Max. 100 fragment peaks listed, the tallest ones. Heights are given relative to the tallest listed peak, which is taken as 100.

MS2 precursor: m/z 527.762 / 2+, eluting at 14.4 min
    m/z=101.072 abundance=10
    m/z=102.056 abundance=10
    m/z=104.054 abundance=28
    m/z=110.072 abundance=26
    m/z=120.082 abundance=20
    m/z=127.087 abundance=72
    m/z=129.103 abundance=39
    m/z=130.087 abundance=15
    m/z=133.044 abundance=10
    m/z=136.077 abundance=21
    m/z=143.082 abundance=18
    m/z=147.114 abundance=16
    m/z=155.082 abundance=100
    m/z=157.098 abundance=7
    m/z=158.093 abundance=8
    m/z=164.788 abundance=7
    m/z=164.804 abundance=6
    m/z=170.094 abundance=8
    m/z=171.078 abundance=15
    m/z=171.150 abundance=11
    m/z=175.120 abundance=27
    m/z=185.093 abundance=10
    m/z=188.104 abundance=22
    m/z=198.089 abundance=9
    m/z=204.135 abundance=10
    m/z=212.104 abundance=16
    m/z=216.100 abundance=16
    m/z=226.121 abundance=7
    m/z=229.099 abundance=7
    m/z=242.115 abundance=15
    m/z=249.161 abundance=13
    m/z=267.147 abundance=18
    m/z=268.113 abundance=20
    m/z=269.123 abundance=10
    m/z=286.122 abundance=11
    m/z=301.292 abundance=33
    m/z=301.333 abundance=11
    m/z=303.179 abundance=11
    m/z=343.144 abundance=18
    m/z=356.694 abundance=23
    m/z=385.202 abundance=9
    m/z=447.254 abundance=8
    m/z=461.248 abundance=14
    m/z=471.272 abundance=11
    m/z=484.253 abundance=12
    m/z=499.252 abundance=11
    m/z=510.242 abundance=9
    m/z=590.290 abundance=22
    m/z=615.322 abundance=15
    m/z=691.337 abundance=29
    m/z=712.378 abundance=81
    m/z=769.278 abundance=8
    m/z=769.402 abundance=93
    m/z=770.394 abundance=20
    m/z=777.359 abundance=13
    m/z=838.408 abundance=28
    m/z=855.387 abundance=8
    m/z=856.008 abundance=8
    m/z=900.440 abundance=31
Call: GPMGPSGPAGAR
Assignment confidence: very high
Molecular formula: C43H71N15O14S
Theoretical neutral mass: 1053.5026 Da
Bonds covered: 8 of 11
Species: Homo sapiens
Observed mass: 1053.509 Da
Explained peaks: {"104.05": "immonium M", "127.09": "a2", "155.08": "b2", "157.10": "internal PS-CO", "158.09": "y1-NH3", "175.12": "y1", "185.09": "internal PS", "226.12": "internal GPA", "229.10": "internal PM", "242.12": "internal GPS", "268.11": "b3-H2O", "286.12": "b3", "303.18": "y3", "343.14": "b4", "356.69": "y8^2+", "385.20": "y9^2+", "471.27": "y5", "499.25": "y11^2+", "615.32": "y7", "712.38": "y8", "769.40": "y9", "900.44": "y10"}

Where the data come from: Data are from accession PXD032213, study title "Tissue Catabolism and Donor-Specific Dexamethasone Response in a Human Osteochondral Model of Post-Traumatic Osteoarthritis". In terms of species, the sample is from Homo sapiens. Recorded for this sample: material: explant culture medium; clinical group: normal (Collins grade 0-1); treatment: no treatment; time: pooled medium days 3-21; medium: low-glucose phenol red-free DMEM. enzyme=trypsin. Mass spectrometer: Q Exactive HF-X. Fragmentation method: HCD.